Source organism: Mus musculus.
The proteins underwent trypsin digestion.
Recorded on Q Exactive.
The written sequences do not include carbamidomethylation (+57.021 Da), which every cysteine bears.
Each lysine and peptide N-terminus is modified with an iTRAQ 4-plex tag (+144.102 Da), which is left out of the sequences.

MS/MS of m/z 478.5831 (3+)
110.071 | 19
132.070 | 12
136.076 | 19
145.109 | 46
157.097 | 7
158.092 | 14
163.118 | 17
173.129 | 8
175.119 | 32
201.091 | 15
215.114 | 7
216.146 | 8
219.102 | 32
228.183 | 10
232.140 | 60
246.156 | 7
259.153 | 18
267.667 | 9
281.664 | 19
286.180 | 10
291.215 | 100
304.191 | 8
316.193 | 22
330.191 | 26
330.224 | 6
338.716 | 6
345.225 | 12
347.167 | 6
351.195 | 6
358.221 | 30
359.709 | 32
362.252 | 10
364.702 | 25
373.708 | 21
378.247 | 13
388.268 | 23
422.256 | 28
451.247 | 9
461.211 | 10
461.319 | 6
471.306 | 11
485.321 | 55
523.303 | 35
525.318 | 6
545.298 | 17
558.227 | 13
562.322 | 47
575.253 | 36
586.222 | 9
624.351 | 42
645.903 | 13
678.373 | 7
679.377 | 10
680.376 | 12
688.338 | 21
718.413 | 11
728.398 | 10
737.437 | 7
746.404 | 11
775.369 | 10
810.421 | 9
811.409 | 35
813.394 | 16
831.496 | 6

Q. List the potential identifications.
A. {"RFNPSLNNDGR": 0.99}

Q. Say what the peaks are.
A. whole tag (145.109) | y_1-NH3 (158.092) | y_1 (175.119) | y_2-NH3 (215.114) | y_2 (232.140) | b_3 2+ (281.664) | b_4 2+ (330.191) | y_3 (347.167) | b_5-H2O 2+ (364.702) | b_5 2+ (373.708) | y_4 (461.211) | b_3-NH3 (545.298) | y_5-NH3 (558.227) | b_3 (562.322) | y_5 (575.253) | y_6 (688.338) | a_5 (718.413) | b_5-H2O (728.398) | b_5 (746.404) | y_7 (775.369)

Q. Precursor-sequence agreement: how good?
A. Error -1.3 ppm vs. calculated m/z 478.5837.